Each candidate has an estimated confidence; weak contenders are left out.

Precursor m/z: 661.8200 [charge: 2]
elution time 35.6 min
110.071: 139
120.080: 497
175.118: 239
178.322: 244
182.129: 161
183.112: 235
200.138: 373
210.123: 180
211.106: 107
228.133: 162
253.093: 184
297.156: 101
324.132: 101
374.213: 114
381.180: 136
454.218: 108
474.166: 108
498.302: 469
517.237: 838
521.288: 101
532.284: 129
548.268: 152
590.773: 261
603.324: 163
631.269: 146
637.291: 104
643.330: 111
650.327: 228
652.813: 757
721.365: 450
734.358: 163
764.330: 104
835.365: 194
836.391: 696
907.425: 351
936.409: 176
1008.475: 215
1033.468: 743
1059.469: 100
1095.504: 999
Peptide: QVSTADAEQFAR, probability 99%
Molecular formula: C55H87N17O21
Error: -0.6 ppm
Intensity explained: 52%
Bonds covered: 8 of 11
Neutral mass: 1321.625 Da
Order taken from the database: Q1-V2, Q9-A11
Ions assigned:
y1 175.118
y4 521.288
y5 650.327
y6 721.365
y7 836.391
y8 907.425
y8 2+ 454.218
y9 1008.475
y10 1095.504
b2 228.133
b2-H2O 210.123
b2-NH3 211.106
b3-H2O 297.156
b10-H2O 1059.469
a2 200.138
precursor-H2O 2+ 652.813
immonium F 120.080

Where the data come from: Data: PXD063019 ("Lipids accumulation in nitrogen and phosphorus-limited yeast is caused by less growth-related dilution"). The study's record names Yarrowia lipolytica and Rhodotorula toruloides. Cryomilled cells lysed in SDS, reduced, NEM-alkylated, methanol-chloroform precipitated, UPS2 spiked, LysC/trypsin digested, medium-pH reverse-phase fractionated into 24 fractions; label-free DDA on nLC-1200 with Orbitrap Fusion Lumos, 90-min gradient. Experimental condition: strain: IFO0880; material: cells; method: label-free data-dependent acquisition, Orbitrap Fusion Lumos. The digesting enzyme was trypsin. Fragmentation method: HCD.